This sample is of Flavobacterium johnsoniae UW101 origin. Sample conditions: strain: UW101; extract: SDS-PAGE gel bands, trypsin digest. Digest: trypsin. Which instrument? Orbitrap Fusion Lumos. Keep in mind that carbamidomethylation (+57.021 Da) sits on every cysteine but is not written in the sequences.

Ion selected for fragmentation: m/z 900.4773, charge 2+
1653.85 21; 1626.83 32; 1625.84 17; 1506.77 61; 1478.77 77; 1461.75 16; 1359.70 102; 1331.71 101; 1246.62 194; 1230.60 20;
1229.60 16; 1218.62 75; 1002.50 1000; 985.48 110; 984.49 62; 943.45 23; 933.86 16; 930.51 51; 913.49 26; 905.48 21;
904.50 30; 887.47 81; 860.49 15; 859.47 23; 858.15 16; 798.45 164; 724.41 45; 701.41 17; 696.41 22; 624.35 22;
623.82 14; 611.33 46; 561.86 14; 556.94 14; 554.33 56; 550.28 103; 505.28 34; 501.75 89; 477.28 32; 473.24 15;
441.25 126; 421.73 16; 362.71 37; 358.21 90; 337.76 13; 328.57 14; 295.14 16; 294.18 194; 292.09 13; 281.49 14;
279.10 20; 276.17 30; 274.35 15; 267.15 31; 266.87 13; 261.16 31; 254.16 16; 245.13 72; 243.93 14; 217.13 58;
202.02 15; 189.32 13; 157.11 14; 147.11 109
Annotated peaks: y1 = 147.11, y2 = 294.18, y3 = 441.25, y4 = 554.33, y5 = 701.41, y6 = 798.45, y7 = 913.49, b2 = 254.16, b6 = 611.33, b7 = 724.41, b7++ = 362.71, b8 = 887.47, b9 = 1002.50, b9++ = 501.75, b10++ = 550.28, b11 = 1246.62, b11++ = 623.82, b12 = 1359.70, b13 = 1506.77, b14 = 1653.85, y2-H2O = 276.17, y14-H2O = 1625.84, y14-NH3 = 1626.83, b9-H2O = 984.49, b9-NH3 = 985.48, b11-NH3 = 1229.60, a7 = 696.41, a8 = 859.47, a11 = 1218.62, a12 = 1331.71, a13 = 1478.77, internal-PF-CO = 217.13, internal-PF = 245.13, internal-FL = 261.16, internal-FF-CO = 267.15, internal-YD = 279.10, internal-FF = 295.14, internal-PFL = 358.21, internal-DPFL = 473.24, internal-PFLF = 505.28, b11-NH3 isotope = 1230.60
Top hit: RPTAANLYDPFLFFK (confidence 0.99)
Formula: C88H126N20O21
Error: -0.3 ppm
Share of listed intensity explained: 89%
Organism: Flavobacterium johnsoniae